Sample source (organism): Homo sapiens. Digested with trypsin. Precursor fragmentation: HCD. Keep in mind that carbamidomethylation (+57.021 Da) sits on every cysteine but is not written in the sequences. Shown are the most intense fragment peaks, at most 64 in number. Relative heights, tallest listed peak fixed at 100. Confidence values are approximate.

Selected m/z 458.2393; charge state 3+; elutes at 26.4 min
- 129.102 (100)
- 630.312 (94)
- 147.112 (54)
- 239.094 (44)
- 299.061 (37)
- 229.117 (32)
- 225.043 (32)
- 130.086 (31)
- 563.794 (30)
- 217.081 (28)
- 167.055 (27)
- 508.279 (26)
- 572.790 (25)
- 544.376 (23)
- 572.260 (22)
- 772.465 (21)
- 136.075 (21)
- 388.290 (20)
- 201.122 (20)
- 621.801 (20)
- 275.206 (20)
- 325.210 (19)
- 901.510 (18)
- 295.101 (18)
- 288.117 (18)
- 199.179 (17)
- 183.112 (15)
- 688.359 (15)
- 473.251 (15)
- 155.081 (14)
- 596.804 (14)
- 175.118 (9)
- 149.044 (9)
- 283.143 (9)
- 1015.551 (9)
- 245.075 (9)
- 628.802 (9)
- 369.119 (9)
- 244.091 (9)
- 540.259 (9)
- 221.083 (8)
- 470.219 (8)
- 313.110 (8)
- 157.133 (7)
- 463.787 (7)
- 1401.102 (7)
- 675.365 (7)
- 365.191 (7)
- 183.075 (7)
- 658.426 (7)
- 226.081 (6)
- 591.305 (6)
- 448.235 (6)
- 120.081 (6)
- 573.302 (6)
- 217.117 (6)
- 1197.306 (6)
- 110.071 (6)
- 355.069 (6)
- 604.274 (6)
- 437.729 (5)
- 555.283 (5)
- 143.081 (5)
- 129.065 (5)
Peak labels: 147.112 = y1, 275.206 = y2, 388.290 = y3, 544.376 = y5, 658.426 = y6, 772.465 = y7, 901.510 = y8, 1015.551 = y9, 508.279 = y9^2, 630.312 = y11^2, 229.117 = b2, 129.102 = y1-H2O, 130.086 = y1-NH3, 563.794 = y10-H2O^2, 621.801 = y11-NH3^2, 201.122 = a2
Sequence: IDENENNGVLKK (prob. 99%)
Theoretical neutral mass: 1371.6994 Da
Precursor error: -2.4 ppm
Share of listed intensity explained: 47%
Cleavages seen: 10 of 11
Protein match: DDB1- and CUL4-associated factor 8 (DCAF8, Q5TAQ9)
Position in protein: 364-375
Taxon: Homo sapiens
Observed mass: 1371.696 Da
Order not shown by the fragments: G8-V9